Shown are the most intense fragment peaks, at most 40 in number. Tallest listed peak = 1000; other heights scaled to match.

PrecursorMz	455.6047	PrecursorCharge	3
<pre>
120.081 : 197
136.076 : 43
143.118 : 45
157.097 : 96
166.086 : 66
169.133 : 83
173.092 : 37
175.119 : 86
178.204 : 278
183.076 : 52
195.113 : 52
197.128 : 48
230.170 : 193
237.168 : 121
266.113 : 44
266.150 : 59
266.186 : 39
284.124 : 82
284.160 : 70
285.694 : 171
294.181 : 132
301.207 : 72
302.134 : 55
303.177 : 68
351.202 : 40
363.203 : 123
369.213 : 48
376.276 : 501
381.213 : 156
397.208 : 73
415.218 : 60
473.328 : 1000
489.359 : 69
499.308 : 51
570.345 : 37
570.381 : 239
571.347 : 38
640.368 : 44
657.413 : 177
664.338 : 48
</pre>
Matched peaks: 376.276 = y1 +K(+229.16); 473.328 = y2 +P; 237.168 = y2^2; 570.381 = y3 +P; 285.694 = y3^2; 657.413 = y4 +S; 302.134 = b3 +EAT; 415.218 = b4 +L; 183.076 = b2-H2O; 284.124 = b3-H2O; 397.208 = b4-H2O; 173.092 = a2; 169.133 = int(PV-CO); 195.113 = int(PP); 197.128 = int(PV); 266.150 = int(PVS-H2O); 284.160 = int(PVS); 294.181 = int(PPV); 381.213 = int(PPVS); 230.170 = intact tag
Candidates:
1. EATLPPVSPPK(+229.16)	almost certain
Formula: C60[13C]4H106N13[15N]O18
Theoretical neutral mass: 1363.7914 Da
Precursor mass error: +0.6 ppm
Explained intensity: 69%
Bond coverage: 6 of 10
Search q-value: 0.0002
Source protein: Eukaryotic translation initiation factor 4 gamma 1 (Eif4g1, Q6NZJ6)
Protein positions: 1224-1234
Taxon: Mus musculus

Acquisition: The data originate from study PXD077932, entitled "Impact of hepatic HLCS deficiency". The sample analysed here came from Mus musculus. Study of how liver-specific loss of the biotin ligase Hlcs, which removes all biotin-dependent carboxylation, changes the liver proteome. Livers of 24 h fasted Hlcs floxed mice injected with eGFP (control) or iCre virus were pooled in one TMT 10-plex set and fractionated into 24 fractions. Protease: trypsin. Instrument and fragmentation method: Orbitrap Fusion Lumos, HCD.